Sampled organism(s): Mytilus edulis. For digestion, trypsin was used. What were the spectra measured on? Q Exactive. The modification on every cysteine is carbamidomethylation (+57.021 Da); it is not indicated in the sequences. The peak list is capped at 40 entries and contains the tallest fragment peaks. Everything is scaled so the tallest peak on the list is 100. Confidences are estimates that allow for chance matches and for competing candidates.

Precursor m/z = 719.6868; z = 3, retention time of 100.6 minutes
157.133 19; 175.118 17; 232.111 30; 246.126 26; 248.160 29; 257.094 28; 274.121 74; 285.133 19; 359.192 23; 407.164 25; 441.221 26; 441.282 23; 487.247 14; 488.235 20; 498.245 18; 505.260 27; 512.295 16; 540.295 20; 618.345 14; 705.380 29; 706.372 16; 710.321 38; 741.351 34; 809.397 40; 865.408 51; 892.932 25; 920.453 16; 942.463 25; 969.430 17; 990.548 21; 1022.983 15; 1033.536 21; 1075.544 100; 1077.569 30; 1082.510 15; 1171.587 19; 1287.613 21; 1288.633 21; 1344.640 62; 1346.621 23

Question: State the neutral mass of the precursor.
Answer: It comes to 2156.039 Da, via (m/z − 1.00728) × 3.

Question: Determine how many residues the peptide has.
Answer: 19 residues.

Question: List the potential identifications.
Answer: LCVGVFHGPDPLCSIQETK
Match probability: 0.99
Other possibilities: -

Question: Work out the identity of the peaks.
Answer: 246.126 a(2), 248.160 y(2), 274.121 b(2), 285.133 internal FH, 359.192 y(3)-H2O, 407.164 internal HGPD, 441.221 internal GVFH, 487.247 y(4)-H2O, 488.235 y(4)-NH3, 505.260 y(4), 618.345 y(5), 705.380 y(6), 741.351 y(13)++, 865.408 y(7), 892.932 y(16)++, 942.463 y(17)++, 1075.544 y(9), 1082.510 b(10), 1287.613 y(11), 1344.640 y(12)

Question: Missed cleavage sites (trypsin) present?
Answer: No site was missed.